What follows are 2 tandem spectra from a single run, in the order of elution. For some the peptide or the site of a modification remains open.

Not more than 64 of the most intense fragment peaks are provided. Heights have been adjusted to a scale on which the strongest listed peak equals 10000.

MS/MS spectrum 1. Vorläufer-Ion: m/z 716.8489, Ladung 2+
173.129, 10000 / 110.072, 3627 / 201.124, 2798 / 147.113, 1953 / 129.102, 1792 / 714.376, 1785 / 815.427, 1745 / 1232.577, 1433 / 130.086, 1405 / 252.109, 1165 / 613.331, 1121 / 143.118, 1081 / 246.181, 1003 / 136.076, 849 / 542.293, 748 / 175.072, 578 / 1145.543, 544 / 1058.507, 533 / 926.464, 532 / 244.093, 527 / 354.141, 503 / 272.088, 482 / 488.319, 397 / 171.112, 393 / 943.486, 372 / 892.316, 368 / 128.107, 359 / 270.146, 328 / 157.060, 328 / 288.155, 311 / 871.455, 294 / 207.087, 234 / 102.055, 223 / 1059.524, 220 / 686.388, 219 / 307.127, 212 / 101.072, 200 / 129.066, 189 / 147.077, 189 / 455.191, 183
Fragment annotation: [(173.129, "a2+"), (201.124, "b2+"), (147.113, "y1+"), (129.102, "y1-H2O+"), (714.376, "y7+"), (815.427, "y8+"), (1232.577, "y12+"), (130.086, "y1-NH3+"), (613.331, "y6+"), (542.293, "y5+"), (175.072, "int SS"), (1145.543, "y11+"), (1058.507, "y10+"), (926.464, "y9-NH3+"), (244.093, "int DQ"), (354.141, "int AN[Ammonia-loss]AN"), (943.486, "y9+"), (270.146, "b3-H2O+"), (157.060, "int SS-H2O"), (288.155, "b3+"), (101.072, "immonium Q"), (147.077, "int SS-CO")]
Call: SISSDQTTAN[Ammonia-loss]ANIK
ID confidence: 35%
Runners-up: SISSDQTTANAN[Ammonia-loss]IK 35%
Same sequence; the site is what is uncertain.

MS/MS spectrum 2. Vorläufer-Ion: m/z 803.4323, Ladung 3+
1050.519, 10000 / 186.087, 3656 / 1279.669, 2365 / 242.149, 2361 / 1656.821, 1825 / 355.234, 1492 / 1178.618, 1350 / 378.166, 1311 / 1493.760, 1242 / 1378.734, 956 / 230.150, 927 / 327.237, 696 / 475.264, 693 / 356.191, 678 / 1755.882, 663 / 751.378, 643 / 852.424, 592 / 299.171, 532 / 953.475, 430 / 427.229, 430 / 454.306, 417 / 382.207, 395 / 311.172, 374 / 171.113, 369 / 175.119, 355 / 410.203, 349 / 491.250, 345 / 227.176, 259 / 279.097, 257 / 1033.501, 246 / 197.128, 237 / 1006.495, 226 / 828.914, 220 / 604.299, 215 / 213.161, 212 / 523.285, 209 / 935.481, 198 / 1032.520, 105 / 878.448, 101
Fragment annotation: [(1050.519, "y9+"), (186.087, "b2+"), (1279.669, "y11+"), (242.149, "int ALG"), (1656.821, "y14+"), (355.234, "int LGAL"), (1178.618, "y10+"), (378.166, "int VYD"), (1493.760, "y13+"), (1378.734, "y12+"), (230.150, "int TK"), (475.264, "y4+"), (356.191, "b4+"), (1755.882, "y15+"), (751.378, "y6+"), (852.424, "y7+"), (299.171, "b3+"), (953.475, "y8+"), (427.229, "b5+"), (171.113, "int LG"), (175.119, "y1+"), (491.250, "int LVYD"), (227.176, "int LL"), (279.097, "int YD"), (1033.501, "y9-NH3+"), (828.914, "y14++"), (604.299, "y5+"), (213.161, "int LV"), (1032.520, "y9-H2O+"), (878.448, "y15++")]
Call: [Carbamidomethyl]-GALGALLVYDVTKPTTFENVSR
ID confidence: 70%
Runners-up: none in contention

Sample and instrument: The sample analysed here came from Arabidopsis thaliana. Conditions of this sample: strain: Col-0; material: roots; treatment: naphthyl acetic acid; dose: 5 µM; time: 3 days after treatment (17 days growth); medium: 0.3x Murashige and Skoog, 1% sucrose, liquid; extract: anti-GFP co-immunoprecipitation of crosslinked microsomes. Enzyme: trypsin. Tandem mass spectra were obtained on Q Exactive.